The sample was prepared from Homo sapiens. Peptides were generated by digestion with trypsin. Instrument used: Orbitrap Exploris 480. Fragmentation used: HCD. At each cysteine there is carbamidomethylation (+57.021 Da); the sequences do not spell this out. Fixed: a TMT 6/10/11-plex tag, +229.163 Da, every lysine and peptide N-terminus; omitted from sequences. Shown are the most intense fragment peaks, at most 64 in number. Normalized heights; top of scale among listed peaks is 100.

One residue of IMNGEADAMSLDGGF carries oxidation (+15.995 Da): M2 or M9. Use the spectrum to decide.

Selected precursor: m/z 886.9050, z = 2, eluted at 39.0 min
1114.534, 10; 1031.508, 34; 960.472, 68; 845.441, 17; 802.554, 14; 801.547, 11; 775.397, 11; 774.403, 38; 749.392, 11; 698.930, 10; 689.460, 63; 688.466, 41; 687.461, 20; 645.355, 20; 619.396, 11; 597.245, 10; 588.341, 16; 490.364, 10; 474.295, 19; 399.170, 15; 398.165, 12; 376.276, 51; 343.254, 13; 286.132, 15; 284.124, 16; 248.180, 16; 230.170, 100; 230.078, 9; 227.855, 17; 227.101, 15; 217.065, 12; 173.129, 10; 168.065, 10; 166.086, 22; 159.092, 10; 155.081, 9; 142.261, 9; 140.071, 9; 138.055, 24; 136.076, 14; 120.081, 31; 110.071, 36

It sits on M9: IMNGEADAM(+15.99)SLDGGF. ion(s): b5 at 774.403, b7 at 960.472 and b8 at 1031.508 | fits: M9 | does not fit: M2.

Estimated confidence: almost certain
Peaks accounted for: 120.081 = immonium F; 166.086 = y1; 230.078 = internal DGG; 230.170 = tag ion; 343.254 = b1; 474.295 = b2; 588.341 = b3; 645.355 = b4; 774.403 = b5; 845.441 = b6; 960.472 = b7; 1031.508 = b8